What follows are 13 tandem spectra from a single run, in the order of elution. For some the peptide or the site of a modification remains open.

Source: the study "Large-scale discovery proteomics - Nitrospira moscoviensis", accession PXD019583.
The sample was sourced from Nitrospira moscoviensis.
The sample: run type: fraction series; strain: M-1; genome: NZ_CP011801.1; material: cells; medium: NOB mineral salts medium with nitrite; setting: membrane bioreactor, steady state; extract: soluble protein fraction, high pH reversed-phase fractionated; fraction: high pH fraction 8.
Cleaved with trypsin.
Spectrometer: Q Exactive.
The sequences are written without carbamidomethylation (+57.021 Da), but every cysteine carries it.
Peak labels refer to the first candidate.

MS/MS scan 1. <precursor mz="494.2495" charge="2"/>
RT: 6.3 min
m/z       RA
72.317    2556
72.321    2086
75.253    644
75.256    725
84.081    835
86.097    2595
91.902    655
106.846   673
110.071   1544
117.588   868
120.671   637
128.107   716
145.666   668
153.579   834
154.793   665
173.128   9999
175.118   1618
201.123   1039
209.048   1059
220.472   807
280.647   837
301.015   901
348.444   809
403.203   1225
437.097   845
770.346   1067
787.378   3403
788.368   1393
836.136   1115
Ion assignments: {"y1 +R": 175.118, "y3 +NN": 403.203, "y7": 787.378, "b2 +SI": 201.123, "y7-NH3": 770.346, "a2": 173.128, "L/I immonium": 86.097}
Match: SIGNNVNNR 90%
Molecular formula: C38H66N16O15; Error: -5.0 ppm; Precursor neutral mass: 986.484 Da

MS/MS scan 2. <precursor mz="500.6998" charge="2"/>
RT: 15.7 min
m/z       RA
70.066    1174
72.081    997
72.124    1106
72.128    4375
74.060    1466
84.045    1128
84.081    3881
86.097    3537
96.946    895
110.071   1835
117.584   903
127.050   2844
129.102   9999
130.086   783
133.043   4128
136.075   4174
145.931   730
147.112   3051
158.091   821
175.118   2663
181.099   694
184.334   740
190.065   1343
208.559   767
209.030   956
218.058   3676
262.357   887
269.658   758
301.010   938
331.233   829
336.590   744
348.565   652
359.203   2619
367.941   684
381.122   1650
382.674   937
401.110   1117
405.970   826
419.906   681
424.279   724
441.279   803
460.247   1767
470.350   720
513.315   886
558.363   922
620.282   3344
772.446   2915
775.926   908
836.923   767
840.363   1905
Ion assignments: {"y1 +R": 175.118, "y3 +PS": 359.203, "y4 +T": 460.247, "y5 +C": 620.282, "y7 +GY": 840.363, "b2 +CG": 218.058, "b3 +Y": 381.122, "y1-NH3": 158.091, "a1": 133.043, "a2": 190.065, "P immonium": 70.066, "T immonium": 74.060, "Y immonium": 136.075}
Match: CGYCTPSR 99%
Molecular formula: C39H61N13O14S2; Error: -5.2 ppm; Precursor neutral mass: 999.385 Da

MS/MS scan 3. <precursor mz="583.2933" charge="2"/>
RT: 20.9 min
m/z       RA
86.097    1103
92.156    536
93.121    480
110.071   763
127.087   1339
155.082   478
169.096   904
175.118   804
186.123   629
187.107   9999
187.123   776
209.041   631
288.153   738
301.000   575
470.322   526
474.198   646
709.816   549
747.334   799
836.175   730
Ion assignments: {"y2 +PA": 187.107, "y3 +T": 288.153, "y2-H2O": 169.096, "b8-H2O": 747.334, "L/I immonium": 86.097, "H immonium": 110.071}
Match: EPAHGTTAITPA 60%
Precursor neutral mass: 1164.572 Da

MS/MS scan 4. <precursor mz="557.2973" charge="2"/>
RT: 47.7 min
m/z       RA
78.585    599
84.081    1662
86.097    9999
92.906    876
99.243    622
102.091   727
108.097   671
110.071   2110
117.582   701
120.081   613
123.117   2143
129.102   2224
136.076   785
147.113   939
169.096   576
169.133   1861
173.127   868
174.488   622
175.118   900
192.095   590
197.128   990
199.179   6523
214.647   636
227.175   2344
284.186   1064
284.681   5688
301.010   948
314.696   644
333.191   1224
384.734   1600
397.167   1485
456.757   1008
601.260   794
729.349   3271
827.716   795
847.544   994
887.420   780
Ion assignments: {"y1 +K": 147.113, "y2 +W": 333.191, "y6": 729.349, "y8 +AS": 887.420, "b2 +LI": 227.175, "y1-H2O": 129.102, "a2": 199.179, "K-NH3 immonium": 84.081, "L/I immonium": 86.097}
Match: LIASPPSDWK 90%
Molecular formula: C52H80N12O15; Error: -5.9 ppm; Precursor neutral mass: 1112.580 Da

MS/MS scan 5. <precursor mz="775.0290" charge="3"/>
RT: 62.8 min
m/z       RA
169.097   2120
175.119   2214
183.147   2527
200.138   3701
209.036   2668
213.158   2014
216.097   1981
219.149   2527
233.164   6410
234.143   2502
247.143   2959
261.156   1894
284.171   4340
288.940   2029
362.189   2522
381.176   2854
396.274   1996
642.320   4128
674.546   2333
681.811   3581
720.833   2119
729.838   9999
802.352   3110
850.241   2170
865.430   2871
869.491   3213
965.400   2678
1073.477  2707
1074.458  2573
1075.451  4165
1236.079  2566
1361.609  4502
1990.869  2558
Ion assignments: {"y2 +HK": 284.171, "y6": 642.320, "y7 +C": 802.352, "y8 +Y": 965.400, "y12": 1361.609, "y13^2 +P": 729.838, "b2 +LF": 261.156, "b8": 865.430, "y13-H2O^2": 720.833, "a2": 233.164, "int(AP)": 169.097, "int(SQ)": 216.097, "int(PPGE)": 381.176}
Match: LFSQGFNAPPGEIYCGTEAHK 90%
Molecular formula: C104H151N27O32S; Error: -3.8 ppm; Precursor neutral mass: 2322.065 Da

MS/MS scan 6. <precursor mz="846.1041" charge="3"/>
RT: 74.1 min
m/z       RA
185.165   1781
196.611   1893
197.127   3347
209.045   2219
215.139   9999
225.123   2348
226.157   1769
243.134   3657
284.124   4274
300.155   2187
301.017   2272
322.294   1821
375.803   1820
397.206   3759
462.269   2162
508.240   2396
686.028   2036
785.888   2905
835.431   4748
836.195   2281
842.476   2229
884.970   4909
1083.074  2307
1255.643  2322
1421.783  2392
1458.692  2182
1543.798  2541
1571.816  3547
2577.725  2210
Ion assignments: {"y4": 462.269, "y7 +SHR": 842.476, "y11": 1255.643, "y14^2 +ISD": 785.888, "y15^2 +V": 835.431, "y16^2 +V": 884.970, "y20^2": 1083.074, "b2 +EI": 243.134, "b2-H2O": 225.123, "b5-H2O": 508.240, "a2": 215.139, "int(EPG)": 284.124, "int(GEL)": 300.155, "int(IEPG)": 397.206}
Match: EIEPGELVVISDQGLDSHRPFAK 90%
Molecular formula: C112H178N30O37; Error: -2.5 ppm; Precursor neutral mass: 2535.290 Da

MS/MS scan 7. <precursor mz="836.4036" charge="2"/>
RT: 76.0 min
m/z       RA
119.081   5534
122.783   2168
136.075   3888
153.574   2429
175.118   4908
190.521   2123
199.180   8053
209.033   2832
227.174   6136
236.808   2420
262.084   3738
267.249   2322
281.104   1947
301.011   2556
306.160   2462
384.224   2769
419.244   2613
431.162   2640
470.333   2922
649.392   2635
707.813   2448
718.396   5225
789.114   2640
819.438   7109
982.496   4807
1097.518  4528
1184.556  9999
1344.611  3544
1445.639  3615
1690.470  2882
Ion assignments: {"y1 +R": 175.118, "y2 +M": 306.160, "y3 +I": 419.244, "y6 +GLE": 718.396, "y7 +T": 819.438, "y8 +Y": 982.496, "y9 +D": 1097.518, "y10 +S": 1184.556, "y11 +C": 1344.611, "y12 +T": 1445.639, "b2 +LL": 227.174, "a2": 199.180, "int(TC)": 262.084, "Y immonium": 136.075}
Match: LLTCSDYTGLEIMR 99%
Molecular formula: C71H118N18O24S2; Error: -4.9 ppm; Precursor neutral mass: 1670.793 Da

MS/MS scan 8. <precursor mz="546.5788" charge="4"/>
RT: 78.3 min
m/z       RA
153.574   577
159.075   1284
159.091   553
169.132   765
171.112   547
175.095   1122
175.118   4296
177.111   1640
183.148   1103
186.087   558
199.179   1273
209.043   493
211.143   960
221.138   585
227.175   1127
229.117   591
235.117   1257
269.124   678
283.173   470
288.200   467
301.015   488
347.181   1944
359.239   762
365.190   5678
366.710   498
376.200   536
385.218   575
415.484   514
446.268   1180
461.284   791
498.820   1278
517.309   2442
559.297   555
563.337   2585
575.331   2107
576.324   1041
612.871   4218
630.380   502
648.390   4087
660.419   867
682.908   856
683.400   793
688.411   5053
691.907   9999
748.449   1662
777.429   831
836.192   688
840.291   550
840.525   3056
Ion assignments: {"y1 +R": 175.118, "y2 +L": 288.200, "y3 +A": 359.239, "y4 +S": 446.268, "y5 +A": 517.309, "y8 +PLI": 840.525, "y9^2 +R": 498.820, "y10^2 +E": 563.337, "y11^2 +V": 612.871, "y12^2 +A": 648.390, "y13^2 +S": 691.907, "y14^2 +I": 748.449, "b3 +NLH": 365.190, "b5 +PI": 575.331, "b6 +L": 688.411, "y13-H2O^2": 682.908, "y13-NH3^2": 683.400, "b3-H2O": 347.181, "a6": 660.419, "int(SA)": 159.075, "int(AV)": 171.112, "int(PI-CO)": 183.148, "int(IL-CO)": 199.179, "int(PI)": 211.143, "int(IL)": 227.175, "int(VE)": 229.117, "int(HP)": 235.117, "int(VER)": 385.218, "int(LHPI)": 461.284}
Match: NLHPILISAVERPLIASALR 99%
Molecular formula: C99H171N29O26; Error: -4.1 ppm; Precursor neutral mass: 2182.286 Da

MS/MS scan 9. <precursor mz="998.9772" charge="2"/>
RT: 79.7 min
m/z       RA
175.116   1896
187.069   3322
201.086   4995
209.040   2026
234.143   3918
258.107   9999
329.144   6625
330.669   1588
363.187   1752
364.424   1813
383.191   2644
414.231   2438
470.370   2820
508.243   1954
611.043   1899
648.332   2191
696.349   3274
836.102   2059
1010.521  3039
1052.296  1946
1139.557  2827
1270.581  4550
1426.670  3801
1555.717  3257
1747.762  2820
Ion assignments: {"y2 +SK": 234.143, "y3 +E": 363.187, "y6 +SFV": 696.349, "y9 +EGK": 1010.521, "y10 +E": 1139.557, "y11 +M": 1270.581, "y13 +GV": 1426.670, "y14 +E": 1555.717, "b3 +AGE": 258.107, "b4 +A": 329.144, "int(GE)": 187.069, "int(EA)": 201.086}
Match: AGEALEGVMEEGKSFVESK 99%
Molecular formula: C85H137N21O32S; Error: -3.0 ppm; Precursor neutral mass: 1995.940 Da

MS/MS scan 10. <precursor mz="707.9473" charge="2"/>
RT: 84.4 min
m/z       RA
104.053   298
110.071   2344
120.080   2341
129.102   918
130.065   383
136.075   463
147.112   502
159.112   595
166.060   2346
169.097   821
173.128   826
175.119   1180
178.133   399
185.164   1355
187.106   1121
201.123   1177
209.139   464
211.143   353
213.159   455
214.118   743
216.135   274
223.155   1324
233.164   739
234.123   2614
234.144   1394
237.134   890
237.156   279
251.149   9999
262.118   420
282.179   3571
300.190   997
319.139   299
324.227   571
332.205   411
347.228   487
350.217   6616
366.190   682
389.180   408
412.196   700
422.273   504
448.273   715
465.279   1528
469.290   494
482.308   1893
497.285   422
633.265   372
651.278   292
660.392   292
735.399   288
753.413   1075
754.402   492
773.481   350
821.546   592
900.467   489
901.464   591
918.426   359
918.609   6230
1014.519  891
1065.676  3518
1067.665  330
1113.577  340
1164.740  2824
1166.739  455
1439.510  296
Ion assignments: {"y1 +R": 175.119, "y4 +PPL": 482.308, "y7 +ILL": 821.546, "y8 +P": 918.609, "y9 +F": 1065.676, "y10 +V": 1164.740, "b2 +LH": 251.149, "b3 +V": 350.217, "b4 +F": 497.285, "y4-NH3": 465.279, "b3-H2O": 332.205, "a2": 223.155, "a4": 469.290, "int(HV-CO)": 209.139, "int(PI)": 211.143, "int(HV)": 237.134, "int(PIL)": 324.227, "H immonium": 110.071, "F immonium": 120.080}
Match: LHVFPILLPPLR 99%
Molecular formula: C71H115N17O13; Error: -4.2 ppm; Precursor neutral mass: 1413.880 Da
Another precursor seems to contribute: VSLVNFGTFTISK, charge 2, m/z 706.89; its peaks: y1 147.112, b2 187.106, y2 234.144, b3 300.190, y3 347.228, y4 448.273, y7 753.413, y9 1014.519

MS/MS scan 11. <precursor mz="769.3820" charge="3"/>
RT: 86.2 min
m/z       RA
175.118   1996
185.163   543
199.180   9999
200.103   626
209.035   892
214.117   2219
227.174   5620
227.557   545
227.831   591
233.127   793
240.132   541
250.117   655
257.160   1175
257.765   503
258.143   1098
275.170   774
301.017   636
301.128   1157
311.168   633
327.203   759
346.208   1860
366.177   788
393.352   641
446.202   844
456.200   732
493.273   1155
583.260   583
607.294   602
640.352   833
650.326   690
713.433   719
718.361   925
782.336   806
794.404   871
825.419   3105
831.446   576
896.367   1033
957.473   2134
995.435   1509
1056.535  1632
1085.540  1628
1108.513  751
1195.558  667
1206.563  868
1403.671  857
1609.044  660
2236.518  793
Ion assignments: {"y2 +QK": 275.170, "y3 +A": 346.208, "y4 +F": 493.273, "y5 +F": 640.352, "y7 +GQ": 825.419, "y9 +PY": 1085.540, "y12 +GFN": 1403.671, "b2 +IL": 227.174, "y2-H2O": 257.160, "y2-NH3": 258.143, "a2": 199.180, "int(AQ)": 200.103, "int(VN)": 214.117, "int(YH)": 301.128, "int(LVN)": 327.203, "int(PYGQ)": 446.202, "int(HGFN)": 456.200}
Match: ILVNYYHGFNPYGQFFAQK 90%
Molecular formula: C113H152N26O27; Error: -3.4 ppm; Precursor neutral mass: 2305.124 Da

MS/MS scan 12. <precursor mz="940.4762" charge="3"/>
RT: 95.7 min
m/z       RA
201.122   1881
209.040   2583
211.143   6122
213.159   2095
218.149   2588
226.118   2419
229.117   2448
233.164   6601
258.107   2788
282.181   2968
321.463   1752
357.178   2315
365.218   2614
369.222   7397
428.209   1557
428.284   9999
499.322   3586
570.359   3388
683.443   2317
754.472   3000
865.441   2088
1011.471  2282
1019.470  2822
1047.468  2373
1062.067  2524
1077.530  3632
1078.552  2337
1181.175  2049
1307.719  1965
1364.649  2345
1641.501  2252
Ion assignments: {"y2 +AK": 218.149, "y4 +PI": 428.284, "y5 +A": 499.322, "y6 +A": 570.359, "y7 +L": 683.443, "y8 +A": 754.472, "b9": 1019.470, "y2-NH3": 201.122, "a2": 233.164, "int(GEA)": 258.107, "int(API)": 282.181}
Match: LFSGEAEERPAFTSEEVWALAAPIAK 90%
Molecular formula: C129H195N31O40; Error: -3.9 ppm; Precursor neutral mass: 2818.407 Da

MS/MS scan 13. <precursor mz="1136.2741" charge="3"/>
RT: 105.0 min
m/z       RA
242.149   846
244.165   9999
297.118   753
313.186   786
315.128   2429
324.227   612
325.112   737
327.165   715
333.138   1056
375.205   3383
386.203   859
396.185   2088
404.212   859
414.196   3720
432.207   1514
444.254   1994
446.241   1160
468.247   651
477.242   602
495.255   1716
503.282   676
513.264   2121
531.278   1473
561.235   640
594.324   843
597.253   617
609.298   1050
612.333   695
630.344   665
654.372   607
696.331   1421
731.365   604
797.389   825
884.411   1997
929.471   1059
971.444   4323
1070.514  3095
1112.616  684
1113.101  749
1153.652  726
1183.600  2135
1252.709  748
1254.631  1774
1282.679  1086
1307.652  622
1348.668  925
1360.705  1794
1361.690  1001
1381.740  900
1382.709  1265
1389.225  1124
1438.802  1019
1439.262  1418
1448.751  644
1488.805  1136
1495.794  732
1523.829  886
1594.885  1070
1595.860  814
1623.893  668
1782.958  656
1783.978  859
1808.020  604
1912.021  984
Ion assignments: {"y2 +PK": 244.165, "y3 +M": 375.205, "y4 +A": 446.241, "y5 +Y": 609.298, "y6 +S": 696.331, "y7 +T": 797.389, "y8 +S": 884.411, "y9 +S": 971.444, "y10 +V": 1070.514, "y11 +L": 1183.600, "y12 +A": 1254.631, "y13 +Q": 1382.709, "y14 +L": 1495.794, "y26^2": 1389.225, "y27^2 +V": 1438.802, "b4": 333.138, "b5 +V": 432.207, "b6 +V": 531.278, "b7 +V": 630.344, "b14": 1360.705, "b19": 1912.021, "b22^2 +LQA": 1112.616, "b4-H2O": 315.128, "b5-H2O": 414.196, "b6-H2O": 513.264, "b7-H2O": 612.333, "a5": 404.212, "a6": 503.282, "int(LQ)": 242.149, "int(LQA)": 313.186, "int(PIL)": 324.227}
Match: STGSVVVSSLEGTRPILVELQALVSSTSYAMPK 99%
Molecular formula: C149H252N38O50S; Error: -1.8 ppm; Precursor neutral mass: 3405.800 Da